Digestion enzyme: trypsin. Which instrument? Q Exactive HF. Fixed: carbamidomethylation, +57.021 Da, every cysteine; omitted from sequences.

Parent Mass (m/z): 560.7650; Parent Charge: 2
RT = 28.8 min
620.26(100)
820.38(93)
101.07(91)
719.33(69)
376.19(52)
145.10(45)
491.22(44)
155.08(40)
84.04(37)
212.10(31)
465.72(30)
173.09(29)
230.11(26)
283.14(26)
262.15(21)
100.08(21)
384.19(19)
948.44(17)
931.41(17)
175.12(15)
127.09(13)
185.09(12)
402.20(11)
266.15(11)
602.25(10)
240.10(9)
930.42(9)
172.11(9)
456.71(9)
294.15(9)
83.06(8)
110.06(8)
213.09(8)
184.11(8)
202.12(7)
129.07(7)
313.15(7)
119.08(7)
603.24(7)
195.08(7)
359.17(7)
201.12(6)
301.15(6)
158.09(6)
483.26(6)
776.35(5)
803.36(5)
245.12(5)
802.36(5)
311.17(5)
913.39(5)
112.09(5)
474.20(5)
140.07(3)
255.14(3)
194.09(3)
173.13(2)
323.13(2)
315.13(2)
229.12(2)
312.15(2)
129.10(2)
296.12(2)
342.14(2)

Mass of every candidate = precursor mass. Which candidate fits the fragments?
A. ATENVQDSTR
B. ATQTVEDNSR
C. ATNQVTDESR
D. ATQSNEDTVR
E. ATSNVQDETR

B = ATQTVEDNSR. b and y ions matched: 3 for A, 11 for B, 4 for C, 5 for D and 3 for E.

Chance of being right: 99%
Identified fragments:
175.12  y1 +R
262.15  y2 +S
376.19  y3 +N
491.22  y4 +D
620.26  y5 +E
719.33  y6 +V
820.38  y7 +T
948.44  y8 +Q
173.09  b2 +AT
301.15  b3 +Q
402.20  b4 +T
158.09  y1-NH3
245.12  y2-NH3
359.17  y3-NH3
474.20  y4-NH3
602.25  y5-H2O
603.24  y5-NH3
803.36  y7-NH3
930.42  y8-H2O
931.41  y8-NH3
465.72  y8-H2O 2+
155.08  b2-H2O
283.14  b3-H2O
384.19  b4-H2O
483.26  b5-H2O
145.10  a2
173.13  internal TV-CO
201.12  internal TV
202.12  internal TQ-CO
212.10  internal TQ-H2O
229.12  internal VE
230.11  internal TQ
84.04  imm E-H2O
101.07  imm Q
112.09  imm R-NH3